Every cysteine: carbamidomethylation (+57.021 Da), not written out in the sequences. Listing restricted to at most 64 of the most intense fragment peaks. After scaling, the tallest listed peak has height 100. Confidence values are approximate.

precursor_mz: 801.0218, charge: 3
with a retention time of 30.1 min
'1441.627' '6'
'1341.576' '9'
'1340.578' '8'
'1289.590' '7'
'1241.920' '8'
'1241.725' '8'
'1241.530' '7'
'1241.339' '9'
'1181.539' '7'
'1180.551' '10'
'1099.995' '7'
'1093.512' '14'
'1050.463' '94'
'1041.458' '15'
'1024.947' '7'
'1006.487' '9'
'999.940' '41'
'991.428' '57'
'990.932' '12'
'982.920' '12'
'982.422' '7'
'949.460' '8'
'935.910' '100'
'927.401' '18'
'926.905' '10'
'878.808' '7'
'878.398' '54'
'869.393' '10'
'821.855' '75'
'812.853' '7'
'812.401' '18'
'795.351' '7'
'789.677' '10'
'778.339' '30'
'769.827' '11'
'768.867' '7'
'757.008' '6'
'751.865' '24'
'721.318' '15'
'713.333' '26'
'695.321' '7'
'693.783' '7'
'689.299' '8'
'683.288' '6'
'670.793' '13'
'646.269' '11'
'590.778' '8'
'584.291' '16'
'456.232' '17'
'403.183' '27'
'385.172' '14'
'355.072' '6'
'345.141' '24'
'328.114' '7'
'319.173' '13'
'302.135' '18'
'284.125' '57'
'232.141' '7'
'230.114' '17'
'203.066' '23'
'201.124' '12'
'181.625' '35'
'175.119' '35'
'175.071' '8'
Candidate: DSVTQDLSNTCSSGHVEQHSGR [99%]
Calculated monoisotopic mass: 2400.0360 Da | Error: +3.1 ppm | Bond coverage: 20 of 21 | Neutral mass: 2400.044 Da
Ion assignments:
y_1 175.119
y_2 232.141
y_3 319.173
y_4 456.232
y_5 584.291
y_6 713.333
y_7 812.401
y_8 949.460
y_9 1006.487
y_10 1093.512
y_11 1180.551
y_11^2 590.778
y_12 1340.578
y_12^2 670.793
y_13 1441.627
y_13^2 721.318
y_14^2 778.339
y_15^2 821.855
y_16^2 878.398
y_17^2 935.910
y_18^2 999.940
y_19^2 1050.463
y_20^2 1099.995
b_2 203.066
b_3 302.135
b_4 403.183
b_6 646.269
y_6-H2O 695.321
y_14-NH3^2 769.827
y_15-H2O^2 812.853
y_16-H2O^2 869.393
y_17-H2O^2 926.905
y_17-NH3^2 927.401
y_18-H2O^2 990.932
y_18-NH3^2 991.428
y_19-H2O^2 1041.458
b_3-H2O 284.125
b_4-H2O 385.172
a_2 175.071
precursor-NH3^3 795.351
internal VT 201.124
internal TQ 230.114
internal TQD 345.141
y_12+i 1341.576

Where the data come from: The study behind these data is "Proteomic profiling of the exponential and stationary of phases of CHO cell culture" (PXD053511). Species: Cricetulus griseus. Experimental condition: strain: CHO-K1GS (non-antibody producing); material: cell pellet; medium: CD FortiCHO with 4 mM L-glutamine; treatment: cycloheximide before harvest; dose: 100 µg/ml for 5 min; time: 96 h (exponential phase). Digested with trypsin. Which instrument and fragmentation? Orbitrap Eclipse and HCD.